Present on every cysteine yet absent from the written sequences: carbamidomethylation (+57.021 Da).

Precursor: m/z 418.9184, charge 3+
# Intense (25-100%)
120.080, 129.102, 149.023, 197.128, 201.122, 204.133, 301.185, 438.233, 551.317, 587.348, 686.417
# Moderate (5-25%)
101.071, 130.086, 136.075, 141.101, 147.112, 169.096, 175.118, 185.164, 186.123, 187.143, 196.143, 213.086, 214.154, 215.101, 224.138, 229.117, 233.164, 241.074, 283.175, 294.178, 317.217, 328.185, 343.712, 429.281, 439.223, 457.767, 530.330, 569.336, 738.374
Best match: QLVDLVGTKPGK
Assignment confidence: 99%
Mods: none | Elemental formula: C56H99N15O17 | Calculated monoisotopic mass: 1253.7343 Da | Error: -0.8 ppm | Intensity explained: 73% | Bonds covered: 8 of 11 | Protein's organism: Dictyostelium discoideum | Measured neutral mass: 1253.733 Da | Residues whose order the peaks leave open: Q1-V3, D4-L5
What each peak is:
101.071  a1
129.102  y1-H2O
130.086  y1-NH3
147.112  y1
186.123  y2-H2O
201.122  internal DL-CO
204.133  y2
214.154  a2
215.101  internal VD
224.138  b2-H2O
229.117  internal DL
283.175  y3-H2O
294.178  y6 2+
301.185  y3
328.185  internal LVD
343.712  y7 2+
429.281  y4
438.233  b4-H2O
457.767  y9 2+
530.330  y5
551.317  b5-H2O
587.348  y6
686.417  y7

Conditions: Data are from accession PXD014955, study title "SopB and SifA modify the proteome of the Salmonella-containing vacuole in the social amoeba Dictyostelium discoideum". The study's record names Dictyostelium discoideum and Salmonella enterica subsp. enterica serovar Typhimurium str. 14028S. Recorded for this sample: fraction: gel slice 6. Digest: trypsin. Run on Q Exactive, fragmented with HCD.